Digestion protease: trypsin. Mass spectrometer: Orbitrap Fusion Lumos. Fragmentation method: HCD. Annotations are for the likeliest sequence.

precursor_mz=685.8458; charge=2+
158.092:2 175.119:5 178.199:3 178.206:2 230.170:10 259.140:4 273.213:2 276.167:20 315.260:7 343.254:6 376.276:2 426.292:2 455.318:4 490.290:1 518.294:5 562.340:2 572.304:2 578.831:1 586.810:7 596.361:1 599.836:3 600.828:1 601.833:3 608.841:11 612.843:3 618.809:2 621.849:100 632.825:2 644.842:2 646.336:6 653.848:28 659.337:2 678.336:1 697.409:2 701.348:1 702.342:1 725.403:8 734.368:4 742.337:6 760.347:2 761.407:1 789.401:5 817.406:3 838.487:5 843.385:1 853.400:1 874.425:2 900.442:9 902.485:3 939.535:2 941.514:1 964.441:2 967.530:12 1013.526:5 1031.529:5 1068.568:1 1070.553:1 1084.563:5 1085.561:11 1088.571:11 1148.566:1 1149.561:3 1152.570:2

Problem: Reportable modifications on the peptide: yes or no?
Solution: Yes. Modification(s): a TMT 6/10/11-plex tag on the N-terminus, oxidation on M2 and oxidation on M3.

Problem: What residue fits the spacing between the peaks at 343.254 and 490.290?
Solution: For a gap of 147.036, the match is methionine (M) with oxidation, with residue mass 147.035.

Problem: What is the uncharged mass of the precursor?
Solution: The expression (m/z − 1.00728) × 2 evaluates to 1369.677 Da.

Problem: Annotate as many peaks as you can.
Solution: 175.12 = y(1) | 276.17 = y(2) | 518.29 = y(4) | 734.37 = y(6) | 343.25 = b(1) | 490.29 = b(2) | 853.40 = b(5) | 158.09 = y(1)-NH3 | 259.14 = y(2)-NH3 | 817.41 = y(7)-CH4SO | 964.44 = y(8)-CH4SO | 426.29 = b(2)-CH4SO | 789.40 = b(5)-CH4SO | 902.49 = b(6)-CH4SO | 1031.53 = b(7)-CH4SO | 315.26 = a(1) | 653.85 = precursor-CH4SO(2+) | 230.17 = tag ion

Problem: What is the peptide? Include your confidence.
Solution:
1. (+229.16)-LM(+15.99)M(+15.99)SELETR [very strong, 99%]

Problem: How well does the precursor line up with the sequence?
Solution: Expected m/z 685.8465; deviation -1.0 ppm.

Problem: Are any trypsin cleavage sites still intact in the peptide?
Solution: Zero.

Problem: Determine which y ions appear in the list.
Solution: y1, y2, y4 and y6.

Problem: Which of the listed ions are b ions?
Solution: b1, b2 and b5.